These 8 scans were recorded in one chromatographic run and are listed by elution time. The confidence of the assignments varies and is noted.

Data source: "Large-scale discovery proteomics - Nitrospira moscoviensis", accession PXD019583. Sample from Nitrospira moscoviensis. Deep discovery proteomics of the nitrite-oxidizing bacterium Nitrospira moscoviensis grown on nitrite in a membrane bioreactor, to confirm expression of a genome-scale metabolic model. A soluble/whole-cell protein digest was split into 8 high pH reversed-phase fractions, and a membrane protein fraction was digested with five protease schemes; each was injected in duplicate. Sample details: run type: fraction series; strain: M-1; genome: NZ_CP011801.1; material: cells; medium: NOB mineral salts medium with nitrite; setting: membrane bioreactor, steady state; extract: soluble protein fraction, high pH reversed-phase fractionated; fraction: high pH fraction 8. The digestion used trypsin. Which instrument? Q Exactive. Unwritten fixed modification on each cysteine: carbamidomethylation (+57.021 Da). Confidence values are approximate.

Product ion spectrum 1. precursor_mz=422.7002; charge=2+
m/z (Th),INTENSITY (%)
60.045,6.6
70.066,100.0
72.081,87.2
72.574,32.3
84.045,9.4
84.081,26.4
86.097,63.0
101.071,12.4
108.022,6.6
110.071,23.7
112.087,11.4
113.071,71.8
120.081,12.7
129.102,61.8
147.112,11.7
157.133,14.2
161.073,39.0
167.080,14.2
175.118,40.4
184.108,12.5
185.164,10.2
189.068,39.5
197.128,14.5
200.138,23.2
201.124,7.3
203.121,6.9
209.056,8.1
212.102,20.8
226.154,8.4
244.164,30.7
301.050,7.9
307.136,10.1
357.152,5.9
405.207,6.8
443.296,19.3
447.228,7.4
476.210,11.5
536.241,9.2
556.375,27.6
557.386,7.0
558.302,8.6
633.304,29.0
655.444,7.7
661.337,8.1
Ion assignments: no assignments
Top candidate: no peptide assigned

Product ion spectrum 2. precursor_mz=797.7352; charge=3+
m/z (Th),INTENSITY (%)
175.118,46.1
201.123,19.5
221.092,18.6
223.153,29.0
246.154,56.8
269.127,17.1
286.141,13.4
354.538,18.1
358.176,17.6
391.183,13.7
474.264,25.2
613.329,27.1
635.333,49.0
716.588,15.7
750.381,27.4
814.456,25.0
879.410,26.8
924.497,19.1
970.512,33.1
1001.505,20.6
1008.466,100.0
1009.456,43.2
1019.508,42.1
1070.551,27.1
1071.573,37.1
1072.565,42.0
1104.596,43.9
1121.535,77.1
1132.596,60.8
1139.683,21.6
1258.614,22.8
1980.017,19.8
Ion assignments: no assignments
Top candidate: unassigned

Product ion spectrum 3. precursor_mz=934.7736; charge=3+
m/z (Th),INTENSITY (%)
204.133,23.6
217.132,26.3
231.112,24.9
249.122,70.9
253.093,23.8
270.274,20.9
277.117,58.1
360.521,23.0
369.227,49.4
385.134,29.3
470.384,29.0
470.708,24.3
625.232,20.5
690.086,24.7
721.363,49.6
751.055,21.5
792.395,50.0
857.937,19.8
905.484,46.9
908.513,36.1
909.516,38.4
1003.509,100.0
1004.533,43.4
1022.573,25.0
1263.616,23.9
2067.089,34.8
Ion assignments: y2 = 204.133, b2 = 253.093, int. GPDD = 385.134, b7 = 721.363, b8 = 792.395, b9 = 905.484, y10 = 1003.509
Top candidate: DHVAANLAIGPDDFEYAPFAQEGGLGK
Estimated confidence: toss-up, 60%
Also possible: -

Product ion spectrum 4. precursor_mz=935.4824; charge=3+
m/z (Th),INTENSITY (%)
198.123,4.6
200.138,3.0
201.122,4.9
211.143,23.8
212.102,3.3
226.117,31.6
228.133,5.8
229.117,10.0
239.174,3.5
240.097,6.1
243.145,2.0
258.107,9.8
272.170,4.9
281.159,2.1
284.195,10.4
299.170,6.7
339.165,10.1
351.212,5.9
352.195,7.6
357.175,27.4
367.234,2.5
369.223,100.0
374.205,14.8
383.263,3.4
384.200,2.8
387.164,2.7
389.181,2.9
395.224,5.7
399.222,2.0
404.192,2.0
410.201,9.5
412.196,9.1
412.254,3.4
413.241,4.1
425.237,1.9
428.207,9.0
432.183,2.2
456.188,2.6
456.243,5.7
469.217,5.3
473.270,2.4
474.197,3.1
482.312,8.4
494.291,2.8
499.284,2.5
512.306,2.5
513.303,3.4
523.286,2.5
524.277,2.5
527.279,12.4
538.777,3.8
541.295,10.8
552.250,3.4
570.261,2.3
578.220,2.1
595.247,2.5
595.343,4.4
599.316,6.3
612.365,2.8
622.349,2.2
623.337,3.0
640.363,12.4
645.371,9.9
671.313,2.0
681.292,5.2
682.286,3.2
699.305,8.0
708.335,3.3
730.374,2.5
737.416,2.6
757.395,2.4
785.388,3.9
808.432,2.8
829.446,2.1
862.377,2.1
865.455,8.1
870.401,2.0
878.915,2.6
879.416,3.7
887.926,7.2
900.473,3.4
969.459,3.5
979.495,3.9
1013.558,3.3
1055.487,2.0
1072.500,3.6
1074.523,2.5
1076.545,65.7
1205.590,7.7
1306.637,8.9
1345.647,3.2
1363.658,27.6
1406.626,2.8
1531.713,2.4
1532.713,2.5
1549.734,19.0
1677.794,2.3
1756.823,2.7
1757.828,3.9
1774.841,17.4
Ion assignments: no assignments
Top candidate: not identified

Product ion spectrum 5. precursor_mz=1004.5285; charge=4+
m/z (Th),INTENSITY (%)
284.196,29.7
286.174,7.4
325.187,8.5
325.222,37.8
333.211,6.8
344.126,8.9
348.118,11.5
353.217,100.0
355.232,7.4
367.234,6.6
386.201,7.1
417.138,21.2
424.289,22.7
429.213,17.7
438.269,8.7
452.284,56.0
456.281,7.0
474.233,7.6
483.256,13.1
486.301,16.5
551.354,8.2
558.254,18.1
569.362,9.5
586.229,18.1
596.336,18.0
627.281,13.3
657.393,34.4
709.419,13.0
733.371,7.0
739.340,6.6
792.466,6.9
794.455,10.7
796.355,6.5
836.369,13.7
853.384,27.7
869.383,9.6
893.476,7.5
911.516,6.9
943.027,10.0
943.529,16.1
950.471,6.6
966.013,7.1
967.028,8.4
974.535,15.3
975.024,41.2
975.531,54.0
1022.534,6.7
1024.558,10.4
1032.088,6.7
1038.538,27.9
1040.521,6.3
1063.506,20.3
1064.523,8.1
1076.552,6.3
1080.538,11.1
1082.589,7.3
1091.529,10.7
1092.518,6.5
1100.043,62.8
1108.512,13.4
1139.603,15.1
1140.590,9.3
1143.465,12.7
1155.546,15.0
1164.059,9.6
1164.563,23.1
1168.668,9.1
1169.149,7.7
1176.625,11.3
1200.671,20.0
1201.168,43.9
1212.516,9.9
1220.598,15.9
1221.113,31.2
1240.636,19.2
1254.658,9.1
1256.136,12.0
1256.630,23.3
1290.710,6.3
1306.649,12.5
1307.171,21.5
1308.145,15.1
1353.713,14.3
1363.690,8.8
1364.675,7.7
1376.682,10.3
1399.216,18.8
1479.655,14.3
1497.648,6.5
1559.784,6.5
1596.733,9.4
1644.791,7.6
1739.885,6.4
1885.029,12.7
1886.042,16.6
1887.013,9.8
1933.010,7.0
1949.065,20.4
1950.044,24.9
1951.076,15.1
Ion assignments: no assignments
Top candidate: not identified

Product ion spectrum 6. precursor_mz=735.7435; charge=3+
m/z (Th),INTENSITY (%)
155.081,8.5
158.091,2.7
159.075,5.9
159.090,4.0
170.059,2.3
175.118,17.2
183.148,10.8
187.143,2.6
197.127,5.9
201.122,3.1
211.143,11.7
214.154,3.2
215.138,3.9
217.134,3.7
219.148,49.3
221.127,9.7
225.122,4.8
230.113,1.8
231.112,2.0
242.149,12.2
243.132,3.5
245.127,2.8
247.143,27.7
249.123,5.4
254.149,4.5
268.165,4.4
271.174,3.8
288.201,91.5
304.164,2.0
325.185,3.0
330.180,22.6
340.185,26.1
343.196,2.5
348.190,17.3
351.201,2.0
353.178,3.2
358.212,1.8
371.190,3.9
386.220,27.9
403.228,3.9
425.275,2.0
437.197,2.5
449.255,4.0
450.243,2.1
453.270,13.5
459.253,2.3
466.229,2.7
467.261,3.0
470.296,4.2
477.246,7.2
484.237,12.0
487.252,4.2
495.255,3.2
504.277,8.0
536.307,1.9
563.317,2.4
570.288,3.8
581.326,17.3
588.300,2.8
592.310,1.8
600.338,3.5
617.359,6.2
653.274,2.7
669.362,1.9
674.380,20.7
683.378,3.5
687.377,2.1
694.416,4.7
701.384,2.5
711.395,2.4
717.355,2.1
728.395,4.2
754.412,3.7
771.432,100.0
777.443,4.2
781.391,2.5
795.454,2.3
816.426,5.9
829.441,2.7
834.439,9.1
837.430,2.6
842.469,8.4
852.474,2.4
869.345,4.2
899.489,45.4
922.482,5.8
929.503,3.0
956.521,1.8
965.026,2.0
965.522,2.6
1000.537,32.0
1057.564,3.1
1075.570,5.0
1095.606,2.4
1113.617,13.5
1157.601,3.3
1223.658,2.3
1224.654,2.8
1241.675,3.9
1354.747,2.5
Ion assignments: no assignments
Top candidate: not identified

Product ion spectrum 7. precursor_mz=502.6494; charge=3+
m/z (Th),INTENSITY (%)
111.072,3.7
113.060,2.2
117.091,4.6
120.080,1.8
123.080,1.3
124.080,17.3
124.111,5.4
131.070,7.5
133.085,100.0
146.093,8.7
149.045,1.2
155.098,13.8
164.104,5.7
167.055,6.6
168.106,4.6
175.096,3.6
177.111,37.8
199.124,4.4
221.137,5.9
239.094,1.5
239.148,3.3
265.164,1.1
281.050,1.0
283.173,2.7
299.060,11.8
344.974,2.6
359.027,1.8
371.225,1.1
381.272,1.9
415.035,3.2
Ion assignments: no assignments
Top candidate: none found

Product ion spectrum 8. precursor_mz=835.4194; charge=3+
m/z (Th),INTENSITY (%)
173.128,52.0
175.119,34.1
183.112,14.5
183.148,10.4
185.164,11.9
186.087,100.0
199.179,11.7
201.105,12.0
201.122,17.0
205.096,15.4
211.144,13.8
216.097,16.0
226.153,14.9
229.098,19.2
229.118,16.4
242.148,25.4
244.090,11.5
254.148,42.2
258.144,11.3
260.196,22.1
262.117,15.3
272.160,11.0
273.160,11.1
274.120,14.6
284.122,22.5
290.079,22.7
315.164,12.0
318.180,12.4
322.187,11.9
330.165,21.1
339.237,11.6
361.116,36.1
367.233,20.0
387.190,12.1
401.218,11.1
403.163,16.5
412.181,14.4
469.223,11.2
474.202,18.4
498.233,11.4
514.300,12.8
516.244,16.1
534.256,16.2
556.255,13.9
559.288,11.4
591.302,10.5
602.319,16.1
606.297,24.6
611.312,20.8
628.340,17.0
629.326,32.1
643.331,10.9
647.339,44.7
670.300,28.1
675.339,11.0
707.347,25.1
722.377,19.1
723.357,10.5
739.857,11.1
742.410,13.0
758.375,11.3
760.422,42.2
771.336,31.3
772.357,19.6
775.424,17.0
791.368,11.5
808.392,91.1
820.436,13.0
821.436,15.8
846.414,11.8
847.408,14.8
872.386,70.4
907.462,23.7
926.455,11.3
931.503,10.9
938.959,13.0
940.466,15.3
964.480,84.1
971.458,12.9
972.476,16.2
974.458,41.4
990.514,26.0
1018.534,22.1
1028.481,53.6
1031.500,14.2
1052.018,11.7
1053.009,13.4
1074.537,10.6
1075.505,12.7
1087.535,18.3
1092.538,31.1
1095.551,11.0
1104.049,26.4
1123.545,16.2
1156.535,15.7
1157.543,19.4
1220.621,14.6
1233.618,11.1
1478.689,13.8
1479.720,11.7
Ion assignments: no assignments
Top candidate: unknown